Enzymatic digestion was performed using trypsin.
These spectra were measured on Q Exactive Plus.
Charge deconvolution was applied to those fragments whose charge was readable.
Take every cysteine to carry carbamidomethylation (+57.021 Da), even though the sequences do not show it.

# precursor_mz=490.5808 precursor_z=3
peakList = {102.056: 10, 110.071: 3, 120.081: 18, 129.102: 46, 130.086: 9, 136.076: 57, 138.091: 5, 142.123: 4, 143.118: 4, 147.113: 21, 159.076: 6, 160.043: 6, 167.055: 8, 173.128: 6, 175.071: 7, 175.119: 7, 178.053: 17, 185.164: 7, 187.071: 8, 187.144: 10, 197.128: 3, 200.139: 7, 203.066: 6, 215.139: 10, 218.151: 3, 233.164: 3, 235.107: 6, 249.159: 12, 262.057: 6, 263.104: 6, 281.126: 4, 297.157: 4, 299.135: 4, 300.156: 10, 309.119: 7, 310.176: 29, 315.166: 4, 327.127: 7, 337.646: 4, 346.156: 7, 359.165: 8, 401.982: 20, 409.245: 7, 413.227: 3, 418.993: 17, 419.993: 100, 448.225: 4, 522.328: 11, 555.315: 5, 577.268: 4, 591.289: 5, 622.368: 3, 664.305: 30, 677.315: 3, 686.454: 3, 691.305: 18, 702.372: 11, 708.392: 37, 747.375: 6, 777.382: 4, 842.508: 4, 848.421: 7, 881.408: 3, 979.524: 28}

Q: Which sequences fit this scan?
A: AKDFNDAGELVYK (near certain, 99%)

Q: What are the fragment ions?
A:
102.056	Imm-E
120.081	Imm-F
129.102	y_1-H2O+
130.086	y_1-NH3+
136.076	Imm-Y
147.113	y_1+
200.139	b_2+
297.157	b_3-H2O+
300.156	int. GEL
310.176	y_2+
315.166	b_3+
337.646	b_6-NH3++
346.156	b_6++
409.245	y_3+
522.328	y_4+
691.305	b_6+
708.392	y_6+

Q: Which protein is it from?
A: DNA-directed RNA polymerase subunit beta' (rpoC, A5FIJ4), residues 578 to 590.